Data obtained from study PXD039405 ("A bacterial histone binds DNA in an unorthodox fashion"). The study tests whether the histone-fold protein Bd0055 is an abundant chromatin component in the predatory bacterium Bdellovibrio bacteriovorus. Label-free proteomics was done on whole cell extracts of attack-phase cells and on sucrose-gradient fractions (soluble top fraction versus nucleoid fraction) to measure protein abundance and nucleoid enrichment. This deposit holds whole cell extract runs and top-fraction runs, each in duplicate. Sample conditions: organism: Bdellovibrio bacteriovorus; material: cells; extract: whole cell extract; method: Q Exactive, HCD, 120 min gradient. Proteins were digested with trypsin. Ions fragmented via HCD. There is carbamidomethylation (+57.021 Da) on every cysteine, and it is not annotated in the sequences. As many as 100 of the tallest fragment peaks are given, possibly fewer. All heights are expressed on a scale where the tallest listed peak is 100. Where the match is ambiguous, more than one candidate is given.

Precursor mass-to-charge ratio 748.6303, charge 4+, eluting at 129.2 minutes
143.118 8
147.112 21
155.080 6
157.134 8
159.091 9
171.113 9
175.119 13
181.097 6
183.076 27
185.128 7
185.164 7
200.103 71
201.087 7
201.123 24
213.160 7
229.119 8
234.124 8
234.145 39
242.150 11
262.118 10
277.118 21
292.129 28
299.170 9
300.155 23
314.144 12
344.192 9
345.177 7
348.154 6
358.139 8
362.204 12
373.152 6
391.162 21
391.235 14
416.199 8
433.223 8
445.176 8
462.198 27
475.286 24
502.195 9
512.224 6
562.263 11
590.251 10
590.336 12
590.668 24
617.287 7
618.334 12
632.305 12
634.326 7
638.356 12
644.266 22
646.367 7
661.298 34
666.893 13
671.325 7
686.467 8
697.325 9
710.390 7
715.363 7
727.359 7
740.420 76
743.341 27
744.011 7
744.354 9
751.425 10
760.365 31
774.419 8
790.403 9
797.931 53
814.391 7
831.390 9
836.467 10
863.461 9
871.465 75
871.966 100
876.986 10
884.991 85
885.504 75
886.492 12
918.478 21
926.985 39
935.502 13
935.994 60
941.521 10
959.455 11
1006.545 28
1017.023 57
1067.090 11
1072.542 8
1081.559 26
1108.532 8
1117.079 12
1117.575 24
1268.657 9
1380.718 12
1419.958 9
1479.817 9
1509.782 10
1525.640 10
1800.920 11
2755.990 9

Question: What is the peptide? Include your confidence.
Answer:
- AQNFEAVAQYQFDFGLRPSLAYLQSK	99%

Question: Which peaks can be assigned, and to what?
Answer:
143.118: int. AV-CO
147.112: y1
157.134: int. LA-CO
171.113: int. AV
183.076: b2-NH3
185.128: int. LA
200.103: b2
201.087: int. EA
201.123: int. SL
234.124: int. NF-CO
234.145: y2
242.150: int. LQ
262.118: int. NF
277.118: int. FE
292.129: int. QY
299.170: int. VAQ
300.155: int. EAV
314.144: b3
344.192: y3-H2O
345.177: y3-NH3
348.154: int. FEA
362.204: y3
373.152: int. NFE-H2O
391.162: int. NFE
462.198: int. NFEA
475.286: y4
562.263: a5
590.251: b5
638.356: y5
644.266: b6-NH3
661.298: b6
666.893: y12++
740.420: y13++
743.341: b7-NH3
760.365: b7
797.931: y14++
831.390: b8
871.465: y15++
871.966: y15++ isotope
926.985: y16-NH3++
935.502: y16++
959.455: b9
1006.545: y9
1017.023: y17++
1072.542: y18-NH3++
1479.817: y13